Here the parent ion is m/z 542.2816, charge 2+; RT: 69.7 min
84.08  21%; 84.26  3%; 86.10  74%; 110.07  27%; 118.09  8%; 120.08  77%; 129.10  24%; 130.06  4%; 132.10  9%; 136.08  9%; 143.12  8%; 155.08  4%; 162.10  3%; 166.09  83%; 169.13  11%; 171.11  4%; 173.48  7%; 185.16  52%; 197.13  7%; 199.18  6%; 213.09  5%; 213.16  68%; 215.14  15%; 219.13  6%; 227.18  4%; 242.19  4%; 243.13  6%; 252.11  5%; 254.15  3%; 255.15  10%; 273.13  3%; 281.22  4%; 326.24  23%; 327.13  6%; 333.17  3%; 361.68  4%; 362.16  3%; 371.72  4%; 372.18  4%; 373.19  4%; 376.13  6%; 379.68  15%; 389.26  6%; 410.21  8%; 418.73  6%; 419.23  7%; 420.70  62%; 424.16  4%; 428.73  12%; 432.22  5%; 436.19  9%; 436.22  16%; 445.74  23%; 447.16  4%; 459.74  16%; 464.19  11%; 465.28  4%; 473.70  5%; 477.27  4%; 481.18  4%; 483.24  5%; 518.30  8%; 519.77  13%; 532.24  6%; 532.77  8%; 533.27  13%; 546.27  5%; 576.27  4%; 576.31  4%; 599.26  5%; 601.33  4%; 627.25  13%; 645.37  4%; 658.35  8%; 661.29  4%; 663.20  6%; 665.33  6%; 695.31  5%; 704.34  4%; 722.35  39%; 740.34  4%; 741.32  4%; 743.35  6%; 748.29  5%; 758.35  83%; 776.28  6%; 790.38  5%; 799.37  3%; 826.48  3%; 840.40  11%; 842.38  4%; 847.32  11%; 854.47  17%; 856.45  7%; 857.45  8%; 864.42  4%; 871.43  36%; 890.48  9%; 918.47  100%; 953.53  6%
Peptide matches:
1. KIFEM(ox)GPVF [confident, 99%]
PTMs: oxidation on M5
Molecular formula: C52H78N10O13S
Monoisotopic mass: 1082.5471 Da
Precursor error: +1.5 ppm
Explained intensity: 38%
Bonds covered: 7 of 8
Protein match: Cytochrome c oxidase subunit 2 (MT-CO2, P00403)
Location: 217-225
Protein's organism: Homo sapiens
Stretches of unproven order: K1-I2
What each peak is:
  84.08 immonium K-NH3
  86.10 immonium L/I
  120.08 immonium F
  166.09 y1
  242.19 b2
  254.15 int GPV
  333.17 b5++
  361.68 b6++
  389.26 b3
  410.21 b7++
  419.23 y4
  424.16 int FEM(ox)
  459.74 b8++
  481.18 int FEM(ox)G
  518.30 b4
  533.27 prec-H2O++
  601.33 b5-CH4SO
  658.35 b6-CH4SO
  665.33 b5
  695.31 y6
  704.34 b6-H2O
  722.35 b6
  842.38 y7
  890.48 a8
  918.47 b8
Another precursor seems to contribute: VLLPDNHYL [z=2] - y1 132.10, b2 213.16, b3 326.24, y3 432.22, y4 546.27, y5 661.29, y6 758.35, y7 871.43

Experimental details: The sample derives from Homo sapiens. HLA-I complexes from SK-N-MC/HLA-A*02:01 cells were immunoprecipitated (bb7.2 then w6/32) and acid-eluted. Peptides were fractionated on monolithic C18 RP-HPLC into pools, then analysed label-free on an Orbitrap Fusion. Conditions of this sample: run type: fraction series; strain: SK-N-MC expressing HLA-A*02:01; material: cells; health: Ewing sarcoma; treatment: interferon gamma; dose: 100 IU/mL; time: 24 h; extract: HLA class I peptides (bb7.2 immunoprecipitation); fraction: 2. No protease digestion was performed before the peptides were measured. Instrument = Orbitrap Fusion; fragmentation = HCD.